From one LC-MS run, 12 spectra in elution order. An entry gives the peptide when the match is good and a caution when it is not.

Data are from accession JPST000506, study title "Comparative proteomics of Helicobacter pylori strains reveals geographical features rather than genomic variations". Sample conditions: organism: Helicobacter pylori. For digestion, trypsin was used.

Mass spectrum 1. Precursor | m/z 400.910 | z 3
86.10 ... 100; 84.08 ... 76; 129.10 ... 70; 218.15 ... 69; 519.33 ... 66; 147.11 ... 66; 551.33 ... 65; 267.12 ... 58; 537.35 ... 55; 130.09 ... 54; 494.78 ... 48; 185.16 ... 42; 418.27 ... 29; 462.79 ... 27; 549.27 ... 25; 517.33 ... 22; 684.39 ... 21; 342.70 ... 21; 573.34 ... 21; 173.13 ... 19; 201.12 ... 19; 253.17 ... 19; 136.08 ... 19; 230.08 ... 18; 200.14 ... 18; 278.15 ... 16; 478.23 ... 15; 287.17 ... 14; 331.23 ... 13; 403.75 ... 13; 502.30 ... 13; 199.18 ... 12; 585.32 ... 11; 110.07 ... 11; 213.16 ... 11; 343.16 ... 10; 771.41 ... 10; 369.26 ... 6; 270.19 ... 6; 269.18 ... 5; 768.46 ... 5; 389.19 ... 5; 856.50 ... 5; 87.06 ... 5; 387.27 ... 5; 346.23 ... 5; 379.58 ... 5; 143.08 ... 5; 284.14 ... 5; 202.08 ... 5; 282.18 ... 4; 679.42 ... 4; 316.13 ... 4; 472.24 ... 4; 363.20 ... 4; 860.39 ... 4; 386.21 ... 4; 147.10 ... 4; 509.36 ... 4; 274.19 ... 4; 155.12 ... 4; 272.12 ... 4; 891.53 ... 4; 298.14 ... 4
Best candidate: VLRPAM(ox)VSIAK
Reliability: 0.99
Assigned peaks:
imm(L/I)	86.10
imm(K-17)	84.08
y1-18	129.10
y2	218.15
y10-64(2+)	519.33
y1	147.11
y10(2+)	551.33
b5	537.35
y1-17	130.09
y9(2+)	494.78
a2	185.16
y4	418.27
y9-64(2+)	462.79
y5	517.33
b6	684.39
b6(2+)	342.70
y2-17	201.12
y2-18	200.14
y3	331.23
b2	213.16
b3	369.26
int(LR)	270.19
b5(2+)	269.18
y8-64	768.46
p-64(3+)	379.58
int(PAM(ox))	316.13
int(RPAM(ox))	472.24
a5	509.36

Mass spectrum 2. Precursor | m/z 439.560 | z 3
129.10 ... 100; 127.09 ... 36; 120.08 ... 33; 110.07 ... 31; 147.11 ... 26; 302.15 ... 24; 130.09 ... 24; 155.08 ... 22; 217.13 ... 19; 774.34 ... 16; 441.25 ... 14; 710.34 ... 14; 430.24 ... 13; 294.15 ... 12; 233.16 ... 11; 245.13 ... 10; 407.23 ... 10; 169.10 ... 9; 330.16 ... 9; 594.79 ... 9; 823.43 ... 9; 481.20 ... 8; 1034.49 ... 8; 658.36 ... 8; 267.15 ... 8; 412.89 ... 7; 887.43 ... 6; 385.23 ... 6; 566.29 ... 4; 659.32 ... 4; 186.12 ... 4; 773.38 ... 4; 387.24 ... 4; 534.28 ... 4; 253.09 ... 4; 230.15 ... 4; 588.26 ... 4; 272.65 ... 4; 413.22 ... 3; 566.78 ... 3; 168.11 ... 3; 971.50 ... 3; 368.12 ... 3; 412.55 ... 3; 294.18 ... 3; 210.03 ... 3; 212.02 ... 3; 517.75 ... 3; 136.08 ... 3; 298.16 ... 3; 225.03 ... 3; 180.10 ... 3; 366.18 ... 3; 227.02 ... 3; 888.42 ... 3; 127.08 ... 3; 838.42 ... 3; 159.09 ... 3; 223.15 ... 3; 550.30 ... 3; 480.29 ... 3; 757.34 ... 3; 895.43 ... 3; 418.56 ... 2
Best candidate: KGPFIDDHLM(ox)K
Reliability: 0.99
Assigned peaks:
y1-18	129.10
imm(F)	120.08
imm(H)	110.07
y1	147.11
int(GPF)	302.15
y1-17	130.09
y6	774.34
b4	430.24
y2	294.15
y3	407.23
b2-17	169.10
y5(2+)	330.16
y10(2+)	594.79
y7-64	823.43
int(IDDH)	481.20
y8	1034.49
b6	658.36
y7	887.43
y9(2+)	566.29
y5	659.32
b2	186.12
b7	773.38
y9-64(2+)	534.28
y2-64	230.15
y4(2+)	272.65
b4-17	413.22
b2-18	168.11
int(DDH)	368.12
y8(2+)	517.75
y5-64(2+)	298.16
int(DHL)	366.18
y4-64	480.29

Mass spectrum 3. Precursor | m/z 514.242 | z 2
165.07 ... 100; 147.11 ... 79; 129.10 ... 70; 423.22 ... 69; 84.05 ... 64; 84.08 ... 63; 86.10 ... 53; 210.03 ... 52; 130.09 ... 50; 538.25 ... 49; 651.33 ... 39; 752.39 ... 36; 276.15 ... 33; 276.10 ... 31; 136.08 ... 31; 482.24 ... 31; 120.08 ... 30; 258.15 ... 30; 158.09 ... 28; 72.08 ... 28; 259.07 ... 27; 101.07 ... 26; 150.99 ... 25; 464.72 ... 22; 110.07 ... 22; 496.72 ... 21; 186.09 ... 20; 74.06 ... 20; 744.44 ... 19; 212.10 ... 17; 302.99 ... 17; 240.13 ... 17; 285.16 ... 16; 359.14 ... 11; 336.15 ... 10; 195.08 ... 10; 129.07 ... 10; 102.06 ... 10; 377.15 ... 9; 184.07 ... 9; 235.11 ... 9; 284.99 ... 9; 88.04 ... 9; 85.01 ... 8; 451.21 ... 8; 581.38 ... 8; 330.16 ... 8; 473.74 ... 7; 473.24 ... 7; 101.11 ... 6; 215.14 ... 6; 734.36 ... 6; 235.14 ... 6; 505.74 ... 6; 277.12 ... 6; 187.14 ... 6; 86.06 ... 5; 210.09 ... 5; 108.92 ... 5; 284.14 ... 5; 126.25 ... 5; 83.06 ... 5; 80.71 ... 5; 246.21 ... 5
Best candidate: M(ox)QTIDFEK
Reliability: 0.99
Assigned peaks:
y1	147.11
y1-18	129.10
y3	423.22
imm(E-18)	84.05
imm(K-17)	84.08
imm(L/I)	86.10
y1-17	130.09
y4	538.25
y5	651.33
y6	752.39
y2	276.15
b2	276.10
p-64(2+)	482.24
imm(F)	120.08
y2-18	258.15
b2-17	259.07
imm(Q)	101.07
imm(T)	74.06
b2-64	212.10
b3-18	359.14
imm(E)	102.06
b3	377.15
imm(D)	88.04
int(TID)	330.16
imm(K)	101.11

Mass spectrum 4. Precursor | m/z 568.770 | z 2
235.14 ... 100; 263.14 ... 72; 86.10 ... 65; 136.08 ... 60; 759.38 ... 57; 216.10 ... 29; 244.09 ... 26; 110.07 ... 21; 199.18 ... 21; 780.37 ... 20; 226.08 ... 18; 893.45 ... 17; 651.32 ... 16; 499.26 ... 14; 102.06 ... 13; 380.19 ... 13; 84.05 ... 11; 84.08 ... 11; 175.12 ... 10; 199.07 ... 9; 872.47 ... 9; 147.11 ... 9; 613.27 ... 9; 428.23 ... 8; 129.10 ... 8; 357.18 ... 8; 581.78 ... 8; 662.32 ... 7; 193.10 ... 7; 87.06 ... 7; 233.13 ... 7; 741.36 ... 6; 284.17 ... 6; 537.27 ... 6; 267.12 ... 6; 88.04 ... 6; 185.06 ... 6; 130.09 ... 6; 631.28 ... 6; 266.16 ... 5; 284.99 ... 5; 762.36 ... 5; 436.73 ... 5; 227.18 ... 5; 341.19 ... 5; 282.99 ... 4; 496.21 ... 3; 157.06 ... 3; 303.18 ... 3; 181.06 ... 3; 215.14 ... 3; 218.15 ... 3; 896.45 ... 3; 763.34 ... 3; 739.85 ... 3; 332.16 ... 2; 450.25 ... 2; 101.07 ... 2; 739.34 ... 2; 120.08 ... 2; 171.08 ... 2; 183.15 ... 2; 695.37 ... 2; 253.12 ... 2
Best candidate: NELENSFQR
Reliability: 0.99
Assigned peaks:
imm(L/I)	86.10
a2	216.10
b2	244.09
y6	780.37
b2-18	226.08
y7	893.45
y5	651.32
imm(E)	102.06
imm(E-18)	84.05
y1	175.12
b3	357.18
a1	87.06
y4	537.27
y6-18	762.36
y2	303.18
y6-17	763.34
y3	450.25
imm(Q)	101.07
imm(F)	120.08
Further peaks fit a co-eluting peptide: VYLPYASGHK [z=2] - y1 147.11, b2 263.14, y2 284.17, y3 341.19, y4 428.23, y5 499.26, y6 662.32, y7 759.38, y8 872.47

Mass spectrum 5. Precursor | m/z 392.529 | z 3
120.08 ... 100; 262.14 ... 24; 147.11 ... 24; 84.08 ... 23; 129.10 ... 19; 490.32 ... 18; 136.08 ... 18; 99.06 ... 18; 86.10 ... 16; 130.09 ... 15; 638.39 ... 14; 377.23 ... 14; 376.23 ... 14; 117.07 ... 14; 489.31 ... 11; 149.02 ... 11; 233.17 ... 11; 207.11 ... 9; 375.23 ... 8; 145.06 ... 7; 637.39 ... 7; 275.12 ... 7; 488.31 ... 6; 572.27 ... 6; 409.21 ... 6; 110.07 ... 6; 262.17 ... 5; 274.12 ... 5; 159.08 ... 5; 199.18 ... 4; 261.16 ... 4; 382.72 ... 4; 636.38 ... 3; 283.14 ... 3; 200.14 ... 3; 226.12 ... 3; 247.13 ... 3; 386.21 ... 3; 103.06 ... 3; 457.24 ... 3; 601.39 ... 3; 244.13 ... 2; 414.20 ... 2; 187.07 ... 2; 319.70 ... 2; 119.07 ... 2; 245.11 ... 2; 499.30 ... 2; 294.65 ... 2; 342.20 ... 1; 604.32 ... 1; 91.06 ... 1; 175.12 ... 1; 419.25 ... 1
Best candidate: AKGEAFYFDK
Reliability: 0.99
Assigned peaks:
imm(F)	120.08
y2	262.14
y1	147.11
imm(K-17)	84.08
y1-18	129.10
imm(Y)	136.08
y1-17	130.09
y4	572.27
y3	409.21
int(GE-28)	159.08
b2	200.14
b4	386.21
b5	457.24
y2-18	244.13
int(GE)	187.07
y2-17	245.11
b6	604.32

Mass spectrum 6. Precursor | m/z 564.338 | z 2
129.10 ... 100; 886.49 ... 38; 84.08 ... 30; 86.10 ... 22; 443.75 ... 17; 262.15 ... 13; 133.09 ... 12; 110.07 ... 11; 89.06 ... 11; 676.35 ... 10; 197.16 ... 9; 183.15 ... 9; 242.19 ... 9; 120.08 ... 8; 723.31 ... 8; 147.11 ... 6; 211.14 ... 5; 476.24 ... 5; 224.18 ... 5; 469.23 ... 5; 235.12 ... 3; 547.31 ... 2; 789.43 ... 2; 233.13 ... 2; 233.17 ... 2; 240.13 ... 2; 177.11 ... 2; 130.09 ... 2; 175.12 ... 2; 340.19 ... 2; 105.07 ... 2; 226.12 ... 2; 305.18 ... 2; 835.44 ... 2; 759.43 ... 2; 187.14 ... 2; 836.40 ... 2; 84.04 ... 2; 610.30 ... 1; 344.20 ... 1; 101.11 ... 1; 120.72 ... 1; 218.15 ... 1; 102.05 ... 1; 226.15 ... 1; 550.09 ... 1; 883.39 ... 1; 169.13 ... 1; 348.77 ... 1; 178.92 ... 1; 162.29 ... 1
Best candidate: KIPIEELSAK
Reliability: 0.99
Assigned peaks:
y1-18	129.10
y8	886.49
imm(K-17)	84.08
imm(L/I)	86.10
y8(2+)	443.75
y6	676.35
b2	242.19
y1	147.11
b2-18	224.18
int(PIEE)	469.23
y5	547.31
y1-17	130.09
int(PIE)	340.19
y3	305.18
imm(E-18)	84.04
a1	101.11
y2	218.15
imm(E)	102.05

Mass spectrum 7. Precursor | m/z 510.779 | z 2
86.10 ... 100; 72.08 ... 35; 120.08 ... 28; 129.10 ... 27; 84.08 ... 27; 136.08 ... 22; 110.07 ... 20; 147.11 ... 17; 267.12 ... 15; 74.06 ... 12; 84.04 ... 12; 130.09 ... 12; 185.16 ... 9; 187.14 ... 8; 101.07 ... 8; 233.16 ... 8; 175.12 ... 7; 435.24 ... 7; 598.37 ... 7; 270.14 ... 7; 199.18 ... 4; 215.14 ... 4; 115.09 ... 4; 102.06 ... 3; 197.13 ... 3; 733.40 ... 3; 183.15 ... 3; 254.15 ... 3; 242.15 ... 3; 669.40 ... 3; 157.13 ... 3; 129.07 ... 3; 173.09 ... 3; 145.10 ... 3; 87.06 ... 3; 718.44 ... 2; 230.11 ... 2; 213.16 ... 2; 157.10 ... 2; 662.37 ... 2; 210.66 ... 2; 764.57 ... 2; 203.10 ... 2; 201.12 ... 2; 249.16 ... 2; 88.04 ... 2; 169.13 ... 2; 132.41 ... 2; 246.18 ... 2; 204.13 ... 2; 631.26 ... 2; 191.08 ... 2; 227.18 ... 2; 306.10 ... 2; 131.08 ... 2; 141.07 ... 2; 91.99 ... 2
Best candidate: SSIANLIM(ox)R
Reliability: 0.50
Close rivals: SSIANIIM(ox)R (prob. 0.50)
These differ only by I and L, which have the same mass.
Assigned peaks under the best match:
imm(L/I)	86.10
y1	175.12
y3	435.24
y5-64	598.37
b3-18	270.14
y6	733.40
y6-64	669.40
imm(N)	87.06
y5	662.37

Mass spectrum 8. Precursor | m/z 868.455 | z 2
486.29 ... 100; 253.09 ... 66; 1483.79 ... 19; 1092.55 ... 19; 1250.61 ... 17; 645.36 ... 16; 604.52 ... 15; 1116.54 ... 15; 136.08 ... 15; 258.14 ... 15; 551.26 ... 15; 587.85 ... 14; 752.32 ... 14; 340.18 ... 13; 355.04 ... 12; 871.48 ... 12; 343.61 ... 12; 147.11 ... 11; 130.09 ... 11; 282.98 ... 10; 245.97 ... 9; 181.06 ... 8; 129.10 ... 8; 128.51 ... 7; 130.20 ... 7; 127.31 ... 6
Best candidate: HDLNASNIQVSAPLEK
Reliability: 0.90
Assigned peaks:
y4	486.29
b2	253.09
y14	1483.79
b10	1092.55
b12	1250.61
y2-18	258.14
b5	551.26
b7	752.32
int(PLE)	340.18
y8	871.48
y1	147.11
y1-17	130.09

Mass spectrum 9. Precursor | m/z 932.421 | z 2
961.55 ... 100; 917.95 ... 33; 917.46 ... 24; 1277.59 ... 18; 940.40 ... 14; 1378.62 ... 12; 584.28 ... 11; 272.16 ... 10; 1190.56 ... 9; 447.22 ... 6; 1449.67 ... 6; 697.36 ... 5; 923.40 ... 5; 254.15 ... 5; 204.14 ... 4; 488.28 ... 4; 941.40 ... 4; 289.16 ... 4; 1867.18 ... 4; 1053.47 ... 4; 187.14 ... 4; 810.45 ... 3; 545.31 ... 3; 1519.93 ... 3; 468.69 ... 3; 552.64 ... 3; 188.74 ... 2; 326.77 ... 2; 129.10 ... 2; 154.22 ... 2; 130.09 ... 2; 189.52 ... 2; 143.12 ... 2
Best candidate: ESQDYM(ox)HFLLHNEGK
Reliability: 0.90
Assigned peaks:
y5	584.28
y4	447.22
y6	697.36
p-18(2+)	923.40
y2	204.14
y7	810.45
y1-18	129.10
y1-17	130.09

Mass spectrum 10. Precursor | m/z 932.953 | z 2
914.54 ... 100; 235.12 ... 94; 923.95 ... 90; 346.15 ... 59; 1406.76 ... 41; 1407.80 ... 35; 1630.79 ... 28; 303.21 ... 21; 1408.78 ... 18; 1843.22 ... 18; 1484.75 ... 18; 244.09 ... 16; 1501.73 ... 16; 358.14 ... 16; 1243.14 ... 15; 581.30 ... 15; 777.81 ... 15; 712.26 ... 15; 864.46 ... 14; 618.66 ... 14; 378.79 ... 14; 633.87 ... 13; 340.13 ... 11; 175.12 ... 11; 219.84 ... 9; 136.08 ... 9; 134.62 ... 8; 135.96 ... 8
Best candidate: HPESC(cam)YNLGIIYDRK
Reliability: 0.90
Assigned peaks:
b2	235.12
p-18(2+)	923.95
b3-18	346.15
y13	1630.79
y2	303.21
y12	1501.73
y4	581.30
imm(Y)	136.08

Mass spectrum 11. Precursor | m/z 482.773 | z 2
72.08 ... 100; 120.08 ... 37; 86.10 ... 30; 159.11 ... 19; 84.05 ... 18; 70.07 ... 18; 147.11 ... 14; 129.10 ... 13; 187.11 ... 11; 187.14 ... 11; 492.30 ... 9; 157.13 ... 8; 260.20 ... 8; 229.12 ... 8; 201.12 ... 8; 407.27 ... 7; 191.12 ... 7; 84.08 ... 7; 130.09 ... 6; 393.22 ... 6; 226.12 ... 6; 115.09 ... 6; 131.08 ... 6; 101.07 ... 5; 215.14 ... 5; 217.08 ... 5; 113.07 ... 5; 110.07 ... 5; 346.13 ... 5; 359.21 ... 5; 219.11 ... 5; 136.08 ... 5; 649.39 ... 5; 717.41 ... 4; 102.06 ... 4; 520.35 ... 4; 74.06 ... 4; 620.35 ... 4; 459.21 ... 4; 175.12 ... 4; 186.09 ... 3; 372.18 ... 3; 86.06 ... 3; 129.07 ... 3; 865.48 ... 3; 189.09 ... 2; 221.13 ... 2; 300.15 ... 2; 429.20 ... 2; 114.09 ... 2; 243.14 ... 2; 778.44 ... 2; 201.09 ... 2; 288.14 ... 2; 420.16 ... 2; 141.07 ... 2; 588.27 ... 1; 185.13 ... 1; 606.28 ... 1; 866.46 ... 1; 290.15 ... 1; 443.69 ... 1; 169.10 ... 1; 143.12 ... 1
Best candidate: VSEELFLK
Reliability: 0.99
Assigned peaks:
imm(V)	72.08
imm(F)	120.08
imm(L/I)	86.10
a2	159.11
imm(E-18)	84.05
y1	147.11
y1-18	129.10
b2	187.11
y2	260.20
y3	407.27
imm(K-17)	84.08
y1-17	130.09
int(EL-28)	215.14
int(SE)	217.08
int(SEE)	346.13
y5	649.39
imm(E)	102.06
y4	520.35
int(SEEL)	459.21
y7	865.48
int(SE-28)	189.09
int(EL)	243.14
y6	778.44
b2-18	169.10
Further peaks fit a co-eluting peptide: VEAEIGQPQVAFR [z=3] - y1 175.12, b2 229.12, b3 300.15, y3 393.22, b4 429.20, y4 492.30, y5 620.35, y6 717.41

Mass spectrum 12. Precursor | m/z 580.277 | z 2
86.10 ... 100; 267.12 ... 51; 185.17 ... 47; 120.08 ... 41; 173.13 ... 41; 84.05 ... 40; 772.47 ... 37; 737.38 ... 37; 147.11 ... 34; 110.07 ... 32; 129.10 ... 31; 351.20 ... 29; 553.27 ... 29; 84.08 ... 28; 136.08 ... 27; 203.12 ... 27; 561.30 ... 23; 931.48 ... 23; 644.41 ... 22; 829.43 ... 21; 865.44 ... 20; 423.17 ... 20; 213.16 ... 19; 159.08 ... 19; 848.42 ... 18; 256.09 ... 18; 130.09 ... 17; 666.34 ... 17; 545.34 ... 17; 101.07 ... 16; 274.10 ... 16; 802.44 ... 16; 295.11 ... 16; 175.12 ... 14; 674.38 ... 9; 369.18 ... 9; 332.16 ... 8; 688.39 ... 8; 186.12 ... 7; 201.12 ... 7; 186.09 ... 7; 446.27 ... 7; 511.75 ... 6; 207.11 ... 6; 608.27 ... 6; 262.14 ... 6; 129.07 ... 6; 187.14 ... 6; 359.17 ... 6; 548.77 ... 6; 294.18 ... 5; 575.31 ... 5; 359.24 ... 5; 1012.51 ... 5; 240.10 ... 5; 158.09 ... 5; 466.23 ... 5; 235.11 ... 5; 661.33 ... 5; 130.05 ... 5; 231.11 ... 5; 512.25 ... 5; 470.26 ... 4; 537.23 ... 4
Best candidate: M(ox)FQALSDGFK
Reliability: 0.99
Assigned peaks:
imm(L/I)	86.10
a2	267.12
imm(F)	120.08
imm(Q-17)	84.05
y7	737.38
y1	147.11
y1-18	129.10
y3	351.20
y5	553.27
imm(K-17)	84.08
y8	865.44
b3	423.17
y8-17	848.42
y1-17	130.09
y6	666.34
imm(Q)	101.07
b2	295.11
y2	294.18
y9	1012.51
y4	466.23
b2-64	231.11